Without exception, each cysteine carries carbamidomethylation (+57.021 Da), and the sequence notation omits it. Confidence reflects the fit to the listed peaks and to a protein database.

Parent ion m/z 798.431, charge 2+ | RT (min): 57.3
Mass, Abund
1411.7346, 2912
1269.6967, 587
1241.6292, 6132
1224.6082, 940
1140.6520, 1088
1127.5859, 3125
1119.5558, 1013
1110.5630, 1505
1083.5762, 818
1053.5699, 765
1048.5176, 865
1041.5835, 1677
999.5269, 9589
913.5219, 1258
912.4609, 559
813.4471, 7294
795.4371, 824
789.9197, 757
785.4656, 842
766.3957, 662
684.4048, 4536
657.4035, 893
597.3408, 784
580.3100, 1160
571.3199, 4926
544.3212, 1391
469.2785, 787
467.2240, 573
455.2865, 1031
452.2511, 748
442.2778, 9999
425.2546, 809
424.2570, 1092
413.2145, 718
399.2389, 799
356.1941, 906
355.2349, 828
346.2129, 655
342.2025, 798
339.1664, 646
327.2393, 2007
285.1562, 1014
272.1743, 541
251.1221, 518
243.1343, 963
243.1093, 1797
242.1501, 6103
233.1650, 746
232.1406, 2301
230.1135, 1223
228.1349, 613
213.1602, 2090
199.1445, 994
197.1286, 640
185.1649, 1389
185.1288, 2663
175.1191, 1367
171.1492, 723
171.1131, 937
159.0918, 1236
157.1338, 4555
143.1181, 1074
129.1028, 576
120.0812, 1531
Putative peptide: AIGLNQWEIEPIGR [high]
Molecular formula: C72H114N20O21 | Monoisotopic mass: 1594.8467 Da | Share of listed intensity explained: 76% | Bonds covered: 11 of 13 | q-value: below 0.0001 | From protein: AMP-binding protein (GPY51_13705, A0A6L9JTI8) | Location: 330-343 | Organism: Photorhabdus laumondii | Neutral mass: 1594.847 Da | Order not fixed by the main ion series: A1-I2, P11-I12
Fragment ions: 143.1181 IG-CO internal, 157.1338 a2, 159.0918 immonium W, 171.1131 IG internal, 175.1191 y1, 185.1288 b2, 228.1349 LN internal, 232.1406 y2, 242.1501 b3, 243.1093 NQ internal, 243.1343 EI internal, 285.1562 GLN internal, 327.2393 a4, 355.2349 b4, 356.1941 LNQ internal, 413.2145 GLNQ internal, 425.2546 y4-NH3, 442.2778 y4, 452.2511 b5-NH3, 469.2785 b5, 571.3199 y5, 580.3100 b6-NH3, 597.3408 b6, 684.4048 y6, 766.3957 b7-NH3, 789.9197 parent-NH3^2, 795.4371 y7-H2O, 813.4471 y7, 912.4609 b8, 999.5269 y8, 1110.5630 y9-NH3, 1127.5859 y9, 1224.6082 y10-NH3, 1241.6292 y10, 1411.7346 y12

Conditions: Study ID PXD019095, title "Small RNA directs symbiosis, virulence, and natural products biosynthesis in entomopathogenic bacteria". The material is from Photorhabdus laumondii. Digested with trypsin. Which instrument? Q Exactive.